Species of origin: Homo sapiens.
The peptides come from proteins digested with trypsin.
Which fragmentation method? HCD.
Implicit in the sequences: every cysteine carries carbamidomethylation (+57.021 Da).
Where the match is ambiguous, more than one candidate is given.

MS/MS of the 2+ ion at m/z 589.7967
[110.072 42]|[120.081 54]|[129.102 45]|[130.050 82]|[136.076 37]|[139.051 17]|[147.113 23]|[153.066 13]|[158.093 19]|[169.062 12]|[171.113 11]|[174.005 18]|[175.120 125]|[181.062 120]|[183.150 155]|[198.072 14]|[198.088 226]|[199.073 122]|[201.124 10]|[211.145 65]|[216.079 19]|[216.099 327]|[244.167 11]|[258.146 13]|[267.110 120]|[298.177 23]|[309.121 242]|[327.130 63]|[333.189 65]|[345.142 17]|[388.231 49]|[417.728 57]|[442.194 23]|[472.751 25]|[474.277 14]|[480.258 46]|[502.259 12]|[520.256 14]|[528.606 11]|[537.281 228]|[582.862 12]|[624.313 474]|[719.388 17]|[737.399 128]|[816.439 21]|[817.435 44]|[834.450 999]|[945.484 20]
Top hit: [+42.0106]-SSQPLSGFSAR
Est. probability: 99%
Modified residues: acetylation on the N-terminus
Formula: C50H79N15O18
Mass error: +5.2 ppm
Protein match: Phosphatidylinositol-3-phosphate phosphatase MTMR7 (MTMR7, Q9Y216)
Precursor neutral mass: 1177.579 Da
Order not fixed by the main ion series: S2-Q3, S9-A10
Fragment annotation:
[110.072 42] "?"|[120.081 54] "imm. F"|[129.102 45] "?"|[130.050 82] "b1+"|[136.076 37] "?"|[139.051 17] "?"|[147.113 23] "?"|[153.066 13] "?"|[158.093 19] "y1-NH3+"|[169.062 12] "?"|[171.113 11] "?"|[174.005 18] "?"|[175.120 125] "y1+"|[181.062 120] "?"|[183.150 155] "internal PL-CO"|[198.072 14] "?"|[198.088 226] "internal SQ-H2O"|[199.073 122] "b2-H2O+"|[201.124 10] "internal LS"|[211.145 65] "internal PL"|[216.079 19] "?"|[216.099 327] "internal SQ"|[244.167 11] "?"|[258.146 13] "internal LSG"|[267.110 120] "?"|[298.177 23] "internal PLS"|[309.121 242] "?"|[327.130 63] "b3-H2O+"|[333.189 65] "y3+"|[345.142 17] "b3+"|[388.231 49] "?"|[417.728 57] "y8++"|[442.194 23] "b4+"|[472.751 25] "y9-H2O++"|[474.277 14] "?"|[480.258 46] "y4+"|[502.259 12] "?"|[520.256 14] "y5-NH3+"|[528.606 11] "?"|[537.281 228] "y5+"|[582.862 12] "?"|[624.313 474] "y6+"|[719.388 17] "y7-H2O+"|[737.399 128] "y7+"|[816.439 21] "y8-H2O+"|[817.435 44] "?"|[834.450 999] "y8+"|[945.484 20] "y9-NH3+"